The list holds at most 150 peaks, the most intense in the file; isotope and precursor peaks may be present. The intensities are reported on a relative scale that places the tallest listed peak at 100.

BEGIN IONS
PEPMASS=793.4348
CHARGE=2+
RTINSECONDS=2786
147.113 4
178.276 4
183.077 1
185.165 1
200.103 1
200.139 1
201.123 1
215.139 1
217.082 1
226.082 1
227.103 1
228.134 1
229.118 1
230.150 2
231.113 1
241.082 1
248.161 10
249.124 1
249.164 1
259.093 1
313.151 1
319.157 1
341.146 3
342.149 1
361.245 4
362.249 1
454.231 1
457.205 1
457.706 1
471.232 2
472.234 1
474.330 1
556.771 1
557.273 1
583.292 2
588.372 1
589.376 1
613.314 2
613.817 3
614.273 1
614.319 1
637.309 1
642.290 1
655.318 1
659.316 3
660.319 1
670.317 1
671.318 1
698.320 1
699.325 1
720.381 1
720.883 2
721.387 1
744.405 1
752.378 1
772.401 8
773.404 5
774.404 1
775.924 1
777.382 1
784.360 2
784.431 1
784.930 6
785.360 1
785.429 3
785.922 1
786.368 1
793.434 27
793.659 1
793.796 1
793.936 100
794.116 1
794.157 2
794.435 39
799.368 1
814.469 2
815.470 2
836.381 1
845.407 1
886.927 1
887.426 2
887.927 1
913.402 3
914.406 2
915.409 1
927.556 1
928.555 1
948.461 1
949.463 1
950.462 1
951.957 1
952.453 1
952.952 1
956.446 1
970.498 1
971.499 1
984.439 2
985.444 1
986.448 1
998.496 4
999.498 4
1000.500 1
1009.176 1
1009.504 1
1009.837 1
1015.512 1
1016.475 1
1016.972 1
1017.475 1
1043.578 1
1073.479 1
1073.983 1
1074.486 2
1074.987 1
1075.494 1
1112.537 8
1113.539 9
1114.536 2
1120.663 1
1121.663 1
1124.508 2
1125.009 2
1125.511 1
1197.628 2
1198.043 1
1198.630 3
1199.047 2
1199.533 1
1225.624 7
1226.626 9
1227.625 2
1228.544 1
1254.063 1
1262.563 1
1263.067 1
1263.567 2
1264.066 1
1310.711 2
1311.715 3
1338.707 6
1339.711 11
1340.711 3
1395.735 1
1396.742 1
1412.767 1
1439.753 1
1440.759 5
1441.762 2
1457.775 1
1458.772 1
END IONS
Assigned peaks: 147.113 (y(1)) | 248.161 (y(2)) | 361.245 (y(3)) | 474.330 (y(4)) | 588.372 (y(5)) | 814.469 (y(7)) | 927.556 (y(8)) | 659.316 (b(5)) | 772.401 (b(6)) | 998.496 (b(8)) | 1112.537 (b(9)) | 556.771 (b(9)^2+) | 1225.624 (b(10)) | 613.314 (b(10)^2+) | 1338.707 (b(11)) | 1439.753 (b(12)) | 720.381 (b(12)^2+) | 230.150 (y(2)-18) | 642.290 (b(5)-17) | 744.405 (a(6)) | 970.498 (a(8)) | 1197.628 (a(10)) | 1310.711 (a(11)) | 784.431 (p-18^2+) | 793.434 (p^2+) | 341.146 (int(PEN)) | 454.231 (int(LPEN)) | 249.164 (y(2) iso1) | 342.149 (int(PEN) iso1) | 362.249 (y(3) iso1) | 557.273 (b(9)^2+ iso1) | 589.376 (y(5) iso1) | 660.319 (b(5) iso1) | 773.404 (b(6) iso1) | 774.404 (b(6) iso2) | 815.470 (y(7) iso1) | 928.555 (y(8) iso1) | 971.499 (a(8) iso1) | 999.498 (b(8) iso1) | 1000.500 (b(8) iso2) | 1113.539 (b(9) iso1) | 1114.536 (b(9) iso2) | 1198.630 (a(10) iso1) | 1226.626 (b(10) iso1) | 1227.625 (b(10) iso2)
Putative IDs: {"(-17.03)-QYLRDLPENLLTK": "99%"}
Modifications: cyclisation to pyroglutamate on the N-terminus
Formula: C72H116N18O22
Monoisotopic mass: 1584.8512 Da
Explained intensity: 35%
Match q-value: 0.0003
Precursor neutral mass: 1584.855 Da
Residues whose order the peaks leave open: Q1-D5, P7-E8
Further peaks fit a co-eluting peptide: ARENPSEEAQNLVEFTDEEGYGRYLDLHDC(+57.02)YLK, 5+, precursor 792.97. Ions: 471.232 (b(4)) | 583.292 (y(4)) | 655.318 (b(6)) | 698.320 (y(5)) | 784.360 (b(7)) | 913.402 (b(8)) | 948.461 (y(7)) | 984.439 (b(9))

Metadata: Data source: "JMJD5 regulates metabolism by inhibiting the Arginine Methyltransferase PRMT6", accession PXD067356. Species in the dataset: Homo sapiens and Mus musculus. The sample: genotype: JMJD5 wild type. The enzyme used for digestion was trypsin. Instrument: Orbitrap Fusion Lumos, HCD.